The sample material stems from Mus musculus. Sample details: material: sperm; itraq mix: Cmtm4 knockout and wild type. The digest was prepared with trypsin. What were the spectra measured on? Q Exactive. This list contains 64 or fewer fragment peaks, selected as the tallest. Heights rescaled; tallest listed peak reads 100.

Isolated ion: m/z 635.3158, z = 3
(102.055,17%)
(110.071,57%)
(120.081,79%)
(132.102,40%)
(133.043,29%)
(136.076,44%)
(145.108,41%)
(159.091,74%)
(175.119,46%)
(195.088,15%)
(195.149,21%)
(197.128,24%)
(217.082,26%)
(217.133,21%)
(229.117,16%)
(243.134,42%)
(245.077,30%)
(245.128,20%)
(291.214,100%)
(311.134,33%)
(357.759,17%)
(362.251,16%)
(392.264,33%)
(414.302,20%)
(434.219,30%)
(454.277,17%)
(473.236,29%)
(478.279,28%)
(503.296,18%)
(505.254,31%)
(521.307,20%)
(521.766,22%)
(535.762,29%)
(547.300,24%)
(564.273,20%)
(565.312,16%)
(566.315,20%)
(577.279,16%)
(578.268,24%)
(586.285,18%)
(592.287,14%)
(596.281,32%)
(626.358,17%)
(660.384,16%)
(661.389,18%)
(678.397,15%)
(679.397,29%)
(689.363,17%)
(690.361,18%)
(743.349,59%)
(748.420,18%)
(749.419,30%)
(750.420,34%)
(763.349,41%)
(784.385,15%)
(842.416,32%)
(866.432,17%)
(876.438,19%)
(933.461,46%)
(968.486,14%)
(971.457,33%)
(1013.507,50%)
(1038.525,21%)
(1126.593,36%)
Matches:
  (+144.10)-SMAASGNLGHTPFLDEL (secure, 99%)
PTMs: an iTRAQ 4-plex tag on the N-terminus
Molecular formula: C80[13C]3H130N21[15N]O27S
Calculated mass: 1902.9267 Da
Explained intensity: 29%
Bonds covered: 9 of 16
Protein: Cytochrome b-c1 complex subunit 2, mitochondrial (Uqcrc2, Q9DB77)
Taxon: Mus musculus
Precursor neutral mass: 1902.926 Da
Fragment assignments:
(102.055,17%) imm E
(110.071,57%) imm H
(120.081,79%) imm F
(132.102,40%) y1
(133.043,29%) none
(136.076,44%) none
(145.108,41%) whole tag
(159.091,74%) none
(175.119,46%) none
(195.088,15%) none
(195.149,21%) none
(197.128,24%) none
(217.082,26%) none
(217.133,21%) none
(229.117,16%) none
(243.134,42%) y2-H2O
(245.077,30%) none
(245.128,20%) none
(291.214,100%) none
(311.134,33%) none
(357.759,17%) none
(362.251,16%) none
(392.264,33%) none
(414.302,20%) none
(434.219,30%) b3
(454.277,17%) none
(473.236,29%) internal PFLD
(478.279,28%) none
(503.296,18%) none
(505.254,31%) b4
(521.307,20%) none
(521.766,22%) none
(535.762,29%) b10^2
(547.300,24%) none
(564.273,20%) none
(565.312,16%) none
(566.315,20%) none
(577.279,16%) b11-H2O^2
(578.268,24%) none
(586.285,18%) b11^2
(592.287,14%) b5
(596.281,32%) none
(626.358,17%) none
(660.384,16%) none
(661.389,18%) none
(678.397,15%) none
(679.397,29%) none
(689.363,17%) none
(690.361,18%) none
(743.349,59%) none
(748.420,18%) none
(749.419,30%) none
(750.420,34%) none
(763.349,41%) b7
(784.385,15%) none
(842.416,32%) none
(866.432,17%) none
(876.438,19%) b8
(933.461,46%) b9
(968.486,14%) none
(971.457,33%) none
(1013.507,50%) none
(1038.525,21%) none
(1126.593,36%) none